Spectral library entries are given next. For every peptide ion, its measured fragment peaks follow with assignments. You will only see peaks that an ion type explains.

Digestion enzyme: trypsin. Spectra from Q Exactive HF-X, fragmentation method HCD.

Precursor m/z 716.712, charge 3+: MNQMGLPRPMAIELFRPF
<pre>
- 101.073=0.219 "immonium Q"
- 104.055=0.391 "immonium M"
- 120.083=0.102 "immonium F"
- 229.068=0.095 "b2-NH3"
- 246.094=0.270 "b2"
- 263.146=0.074 "y2"
- 357.127=0.140 "b3-NH3"
- 374.154=0.315 "b3"
- 566.321=0.074 "y4"
- 679.396=0.118 "y5"
- 737.415=0.743 "y12++"
- 793.955=0.119 "y13++"
- 808.448=0.135 "y6"
- 822.469=1.000 "y14++"
- 887.988=0.641 "y15++"
- 943.513=0.113 "y16-NH3++"
- 952.022=0.414 "y16++"
- 1009.042=0.191 "y17++"
- 1220.668=0.079 "y10"
</pre>
Estimated probability: 99%

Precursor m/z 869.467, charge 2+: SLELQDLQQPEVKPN
<pre>
- 173.131=0.425 "a2"
- 201.126=0.598 "b2"
- 227.106=0.086 "int. PE"
- 228.174=0.116 "int. VK"
- 229.121=0.108 "int. DL"
- 230.117=0.781 "y2"
- 242.152=0.102 "int. LQ"
- 243.136=0.083 "int. LE"
- 244.096=0.077 "int. QD"
- 326.175=0.262 "int. PEV"
- 330.170=0.672 "b3"
- 341.188=0.067 "y3-NH3"
- 353.185=0.100 "int. ELQ-H2O"
- 357.182=0.154 "int. LQD"
- 358.213=0.826 "y3"
- 371.197=0.084 "int. ELQ"
- 443.256=0.221 "b4"
- 454.273=0.391 "int. PEVK"
- 457.283=0.141 "y4"
- 485.242=0.102 "int. QDLQ"
- 486.227=0.079 "int. ELQD"
- 571.316=0.106 "b5"
- 666.354=0.086 "y6-NH3"
- 668.334=0.120 "b6-H2O"
- 683.380=1.000 "y6"
- 686.340=0.185 "b6"
- 781.418=0.110 "b7-H2O"
- 794.415=0.290 "y7-NH3"
- 799.429=0.124 "b7"
- 811.441=0.139 "y7"
- 922.474=0.129 "y8-NH3"
- 927.485=0.113 "b8"
- 939.495=0.190 "y8"
- 1037.531=0.077 "b9-H2O"
- 1052.583=0.176 "y9"
- 1167.619=0.287 "y10"
- 1278.643=0.103 "y11-NH3"
- 1295.686=0.172 "y11"
- 1408.754=0.081 "y12"
</pre>
Estimated probability: 99%